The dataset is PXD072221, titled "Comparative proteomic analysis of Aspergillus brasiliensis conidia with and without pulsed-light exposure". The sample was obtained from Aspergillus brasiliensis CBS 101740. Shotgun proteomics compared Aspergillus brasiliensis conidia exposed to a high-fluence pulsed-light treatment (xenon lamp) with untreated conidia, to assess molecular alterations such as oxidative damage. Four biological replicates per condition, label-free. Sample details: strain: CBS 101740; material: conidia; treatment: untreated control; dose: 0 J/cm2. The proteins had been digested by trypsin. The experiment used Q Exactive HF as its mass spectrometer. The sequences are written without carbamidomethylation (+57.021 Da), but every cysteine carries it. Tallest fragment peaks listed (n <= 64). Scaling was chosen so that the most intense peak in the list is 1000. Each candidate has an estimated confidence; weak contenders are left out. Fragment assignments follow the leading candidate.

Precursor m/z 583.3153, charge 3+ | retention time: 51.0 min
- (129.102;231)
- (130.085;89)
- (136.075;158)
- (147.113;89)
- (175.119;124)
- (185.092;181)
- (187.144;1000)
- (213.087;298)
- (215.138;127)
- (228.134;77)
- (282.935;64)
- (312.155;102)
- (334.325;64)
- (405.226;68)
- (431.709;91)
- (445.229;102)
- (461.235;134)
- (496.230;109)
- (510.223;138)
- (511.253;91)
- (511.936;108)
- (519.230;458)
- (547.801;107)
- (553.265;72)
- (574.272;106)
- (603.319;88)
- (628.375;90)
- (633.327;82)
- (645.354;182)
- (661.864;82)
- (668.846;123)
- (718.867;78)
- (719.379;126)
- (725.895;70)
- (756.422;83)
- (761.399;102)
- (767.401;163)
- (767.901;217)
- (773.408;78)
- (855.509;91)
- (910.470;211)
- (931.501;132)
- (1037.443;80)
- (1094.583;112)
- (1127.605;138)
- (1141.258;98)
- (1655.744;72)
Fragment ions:
147.113	y1 +K
461.235	y4 +GEQ
645.354	y6 +AL
773.408	y7 +Q
910.470	y8 +H
1094.583	y10 +AI
547.801	y10 2+
718.867	y13 2+ +DVQ
767.401	y14 2+ +P
511.936	y14 3+
215.138	b2 +TI
129.102	y1-H2O
130.085	y1-NH3
603.319	y11-NH3 2+
187.144	a2
312.155	PDV internal
767.901	y14 2+ isotope
Best match: TIPDVQAIHQALGEQK (very strong)
Calculated monoisotopic mass: 1746.9264 Da
Precursor mass error: -1.4 ppm
Share of listed intensity explained: 47%
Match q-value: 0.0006
Protein: Rieske domain-containing protein (ASPBRDRAFT_200894, A0A1L9U4J5)
Organism: Aspergillus brasiliensis
Precursor neutral mass: 1746.924 Da